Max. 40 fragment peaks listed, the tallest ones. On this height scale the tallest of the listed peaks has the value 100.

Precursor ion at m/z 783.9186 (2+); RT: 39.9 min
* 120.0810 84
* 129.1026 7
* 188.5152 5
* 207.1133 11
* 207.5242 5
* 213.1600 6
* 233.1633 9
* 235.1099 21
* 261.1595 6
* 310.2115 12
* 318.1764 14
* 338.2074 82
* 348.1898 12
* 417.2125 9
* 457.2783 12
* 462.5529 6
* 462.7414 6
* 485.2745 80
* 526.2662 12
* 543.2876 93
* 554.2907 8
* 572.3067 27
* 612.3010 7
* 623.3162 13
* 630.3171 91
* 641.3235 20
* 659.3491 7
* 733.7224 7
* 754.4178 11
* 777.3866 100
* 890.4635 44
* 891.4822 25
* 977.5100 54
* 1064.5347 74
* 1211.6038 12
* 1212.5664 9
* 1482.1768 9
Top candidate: QIIFSSLFSPQGNK as its M+1 isotope
Probability: 90%
Modified residues: none
Elemental formula: C72H112N18O21
Calculated mass: 1564.8249 Da
Intensity explained: 79%
Precursor neutral mass: 1565.823 Da (M+1 peak)
Stretches of unproven order: Q1-I3, P10-Q11, G12-K14
Ion assignments: 318.18 y3, 543.29 y5, 630.32 y6, 777.39 y7, 890.46 y8, 977.51 y9, 1064.53 y10, 1211.60 y11, 129.10 y1-H2O, 526.27 y5-NH3, 338.21 b3-NH3, 485.27 b4-NH3, 572.31 b5-NH3, 233.16 int IF-CO, 261.16 int IF, 348.19 int IFS, 120.08 Imm-F

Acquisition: The biological material was derived from Homo sapiens. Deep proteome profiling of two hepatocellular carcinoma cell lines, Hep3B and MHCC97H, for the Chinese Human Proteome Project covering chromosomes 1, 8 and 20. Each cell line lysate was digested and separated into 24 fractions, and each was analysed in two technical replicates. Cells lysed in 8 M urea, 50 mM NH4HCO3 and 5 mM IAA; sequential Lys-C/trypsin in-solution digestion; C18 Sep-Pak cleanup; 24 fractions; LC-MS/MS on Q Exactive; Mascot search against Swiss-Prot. Experimental condition: run type: fraction series; strain: MHCC97H; material: cells; health: hepatocellular carcinoma; method: Q Exactive, data-dependent LC-MS/MS; fraction: fraction 21. The peptide ions were fragmented by HCD.